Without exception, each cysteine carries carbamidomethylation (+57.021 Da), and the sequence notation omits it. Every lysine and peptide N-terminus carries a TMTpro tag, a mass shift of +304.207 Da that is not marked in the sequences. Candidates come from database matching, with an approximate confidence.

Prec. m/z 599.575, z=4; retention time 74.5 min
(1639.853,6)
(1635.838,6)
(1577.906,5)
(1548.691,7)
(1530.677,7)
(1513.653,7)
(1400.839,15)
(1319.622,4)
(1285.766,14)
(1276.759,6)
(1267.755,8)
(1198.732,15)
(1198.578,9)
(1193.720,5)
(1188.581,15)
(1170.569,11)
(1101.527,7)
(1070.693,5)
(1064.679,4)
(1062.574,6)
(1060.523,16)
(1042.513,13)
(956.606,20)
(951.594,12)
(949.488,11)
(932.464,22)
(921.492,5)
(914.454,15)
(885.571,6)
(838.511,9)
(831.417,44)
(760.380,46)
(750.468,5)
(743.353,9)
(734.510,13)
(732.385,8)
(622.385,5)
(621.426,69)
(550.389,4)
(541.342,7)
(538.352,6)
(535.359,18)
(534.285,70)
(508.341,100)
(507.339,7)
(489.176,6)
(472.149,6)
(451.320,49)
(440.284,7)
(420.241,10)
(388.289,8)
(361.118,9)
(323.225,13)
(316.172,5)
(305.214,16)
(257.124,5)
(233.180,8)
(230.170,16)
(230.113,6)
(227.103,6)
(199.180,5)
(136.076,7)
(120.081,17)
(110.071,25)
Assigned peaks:
227.103	PE internal
230.113	TQ internal
257.124	QQ internal
305.214	tag ion
361.118	MND internal
420.241	b1
451.320	y1
489.176	QMND internal
508.341	y2
534.285	b2
621.426	y3
732.385	a4
734.510	y4
743.353	b4-NH3
760.380	b4
831.417	b5
914.454	b6-H2O
932.464	b6
1042.513	b7-H2O
1060.523	b7
1170.569	b8-H2O
1188.581	b8
1319.622	b9
1530.677	b11-H2O
1548.691	b11
Candidate: DNPEATQQMNDLIIGK - firm
Mods: only the fixed ones | Chemical formula: C90[13C]14H173N23[15N]4O34S | Share of listed intensity explained: 62% | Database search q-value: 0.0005 | Species: Rattus norvegicus

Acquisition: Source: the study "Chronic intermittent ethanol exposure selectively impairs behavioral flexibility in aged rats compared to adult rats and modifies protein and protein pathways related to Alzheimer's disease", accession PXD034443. Organism(s): Rattus norvegicus. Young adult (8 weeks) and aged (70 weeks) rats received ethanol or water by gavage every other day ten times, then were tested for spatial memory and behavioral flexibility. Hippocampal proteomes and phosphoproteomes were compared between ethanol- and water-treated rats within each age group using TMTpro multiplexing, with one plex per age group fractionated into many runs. Conditions of this sample: material: hippocampus; time: young adult (8 weeks old at start); tmt mix: ethanol gavage and water gavage rats; fraction: 20. The protease used was trypsin. Acquisition was done on Q Exactive HF.